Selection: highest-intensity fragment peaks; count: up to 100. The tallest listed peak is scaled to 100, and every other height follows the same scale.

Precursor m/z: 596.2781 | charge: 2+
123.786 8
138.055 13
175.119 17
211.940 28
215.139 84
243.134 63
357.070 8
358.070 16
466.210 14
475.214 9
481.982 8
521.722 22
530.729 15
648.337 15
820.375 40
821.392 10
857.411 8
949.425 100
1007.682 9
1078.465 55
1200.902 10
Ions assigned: 949.425 y8, 215.139 a2, 243.134 b2, 1078.465 y9, 820.375 y7, 175.119 y1, 530.729 y9-H2O 2+, 648.337 y5, 466.210 y8-H2O 2+, 475.214 y8 2+
Top candidate: IEEGDEESKR (prob. 99%)
Modifications: none
Molecular formula: C47H78N14O22
Monoisotopic mass: 1190.5415 Da
Precursor mass error: +0.1 ppm
Cleavages seen: 5 of 9
Taxon: Bacillus subtilis
Observed mass: 1190.542 Da

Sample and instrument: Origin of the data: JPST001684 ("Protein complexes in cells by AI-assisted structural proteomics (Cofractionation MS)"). Material from Bacillus subtilis subsp. subtilis str. 168 was analysed. Sample conditions: strain: 168. The protease used was trypsin. The data come from Q Exactive.